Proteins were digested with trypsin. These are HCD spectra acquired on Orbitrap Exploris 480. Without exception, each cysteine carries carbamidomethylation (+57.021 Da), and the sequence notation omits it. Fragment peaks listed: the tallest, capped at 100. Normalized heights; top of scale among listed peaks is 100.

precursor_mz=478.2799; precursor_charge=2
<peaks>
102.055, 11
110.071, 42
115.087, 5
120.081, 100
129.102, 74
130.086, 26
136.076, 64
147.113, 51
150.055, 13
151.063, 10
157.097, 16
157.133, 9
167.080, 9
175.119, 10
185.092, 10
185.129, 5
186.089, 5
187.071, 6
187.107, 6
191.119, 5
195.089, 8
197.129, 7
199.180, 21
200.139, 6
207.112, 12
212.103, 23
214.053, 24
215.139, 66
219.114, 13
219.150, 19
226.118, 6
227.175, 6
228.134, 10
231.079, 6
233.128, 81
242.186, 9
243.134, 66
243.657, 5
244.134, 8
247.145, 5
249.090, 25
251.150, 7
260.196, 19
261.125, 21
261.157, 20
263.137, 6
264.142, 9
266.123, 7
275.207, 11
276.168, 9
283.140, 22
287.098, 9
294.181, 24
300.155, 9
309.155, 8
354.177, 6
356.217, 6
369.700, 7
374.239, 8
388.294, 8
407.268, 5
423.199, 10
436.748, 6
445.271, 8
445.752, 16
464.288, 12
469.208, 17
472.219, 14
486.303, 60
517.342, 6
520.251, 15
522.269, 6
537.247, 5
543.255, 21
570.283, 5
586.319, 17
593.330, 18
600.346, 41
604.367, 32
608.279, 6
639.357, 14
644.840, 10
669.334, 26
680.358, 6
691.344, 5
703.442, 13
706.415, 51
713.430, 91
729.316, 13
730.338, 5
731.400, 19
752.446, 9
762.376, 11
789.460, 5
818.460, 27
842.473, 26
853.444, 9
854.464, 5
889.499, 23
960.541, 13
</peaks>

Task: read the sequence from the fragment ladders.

The precursor's neutral mass is 954.545 Da, given m/z 478.2799 and charge 2+.

y-ion series, C-terminus onward, starting at 19.018 (water plus a proton):
y1 175.119: +156.101 = R
y2 276.168: +101.049 = T
y4 486.303: +210.135 = a gap that fits L/I + P (order open)
y5 600.346: +114.043 = N
y6 713.430: +113.084 = L/I
y7 842.473: +129.043 = E
Remainder from the last y ion to MH+: 113.08 = L/I

b series, read from the N-terminus, starting from a proton (1.007):
b2 243.134: +242.127 = a gap that fits E + L/I, or K + N (order open)
b3 356.217: +113.083 = L/I

That gives LELN[210.135 Da]TR; these steps do not settle the rest. L is written for L/I.

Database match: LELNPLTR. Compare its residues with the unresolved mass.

PL weighs 210.137, for the gap of 210.135.
The peptide's calculated mass is 954.550 Da.

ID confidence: confident
Explained peaks: {"175.119": "y1", "276.168": "y2", "486.303": "y4", "243.657": "y4²⁺", "600.346": "y5", "713.430": "y6", "842.473": "y7", "243.134": "b2", "356.217": "b3", "215.139": "a2", "102.055": "E immonium"}
Probable co-eluting peptide: TM[+15.9949]IEGIFK, charge 2, m/z 477.75; its peaks: y1 147.113, b2 249.090, y2 294.181, y3 407.268, y4 464.288, y5 593.330, y6 706.415, y7 853.444